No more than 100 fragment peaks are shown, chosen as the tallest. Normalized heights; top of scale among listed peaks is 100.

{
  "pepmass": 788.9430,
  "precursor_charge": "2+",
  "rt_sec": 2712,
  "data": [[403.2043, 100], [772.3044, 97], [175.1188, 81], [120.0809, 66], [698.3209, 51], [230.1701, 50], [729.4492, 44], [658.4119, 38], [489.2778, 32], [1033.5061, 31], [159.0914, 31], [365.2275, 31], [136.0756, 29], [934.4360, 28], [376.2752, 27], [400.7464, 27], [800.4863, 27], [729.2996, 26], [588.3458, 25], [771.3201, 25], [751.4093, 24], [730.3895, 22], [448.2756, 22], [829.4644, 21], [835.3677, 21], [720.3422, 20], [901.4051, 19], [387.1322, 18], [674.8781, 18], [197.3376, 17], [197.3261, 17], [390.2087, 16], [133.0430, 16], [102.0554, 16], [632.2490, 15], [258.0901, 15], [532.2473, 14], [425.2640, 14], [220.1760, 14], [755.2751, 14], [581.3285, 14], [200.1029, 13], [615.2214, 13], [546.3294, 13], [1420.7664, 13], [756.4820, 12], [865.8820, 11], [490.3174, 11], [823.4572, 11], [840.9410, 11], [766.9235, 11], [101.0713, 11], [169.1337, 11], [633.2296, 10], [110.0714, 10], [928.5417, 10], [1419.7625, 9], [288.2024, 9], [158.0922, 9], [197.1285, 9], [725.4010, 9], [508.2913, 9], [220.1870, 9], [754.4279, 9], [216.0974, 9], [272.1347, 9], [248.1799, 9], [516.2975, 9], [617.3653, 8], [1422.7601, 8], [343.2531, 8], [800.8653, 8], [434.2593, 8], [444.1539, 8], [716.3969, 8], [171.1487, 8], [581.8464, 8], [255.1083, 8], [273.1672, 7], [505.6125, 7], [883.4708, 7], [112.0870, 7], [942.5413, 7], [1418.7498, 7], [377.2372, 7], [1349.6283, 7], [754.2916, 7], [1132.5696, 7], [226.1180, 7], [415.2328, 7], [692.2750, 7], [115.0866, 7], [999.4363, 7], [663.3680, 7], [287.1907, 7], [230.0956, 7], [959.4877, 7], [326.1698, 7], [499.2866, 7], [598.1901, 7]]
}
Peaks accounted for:
- y1, 376.2752
- y2, 490.3174
- y4, 754.4279
- y5, 883.4708
- b1, 287.1907
- b2, 434.2593
- b3, 581.3285
- b5, 823.4572
- imm. E, 102.0554
- imm. F, 120.0809
- imm. Y, 136.0756
- intact tag, 230.1701
ID: (tmt)-GFFLETYNK(tmt) (probable, 90%)
Modified residues: a TMT 6/10/11-plex tag on the N-terminus and a TMT 6/10/11-plex tag on K9; Formula: C70[13C]8H115N13[15N]2O19; Error: +0.7 ppm; Backbone bonds with an ion: 7 of 8; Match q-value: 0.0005; From protein: dTDP-4-dehydrorhamnose 3,5-epimerase (rfbC, A0A6P1ZQ69); Neutral mass: 1575.871 Da; Stretches of unproven order: T6-Y7
Likely also present: (tmt)-FAPIAAQSGC(cam)VVVDNSSAWR (3+), giving y1 175.1188, b2 448.2756, b4 658.4119, y6 720.3422, b5 729.4492, b6 800.4863, y7 835.3677, b7 928.5417, y8 934.4360, y9 1033.5061, y10 1132.5696, y12 1349.6283

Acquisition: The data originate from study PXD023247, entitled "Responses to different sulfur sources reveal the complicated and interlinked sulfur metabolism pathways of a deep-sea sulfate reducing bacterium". The sample was sourced from Oceanidesulfovibrio marinus. Experimental condition: run type: fraction series; strain: CS1; material: cells. The peptides result from digestion with trypsin. Peptides were fragmented with HCD and the spectra were recorded on Q Exactive Plus.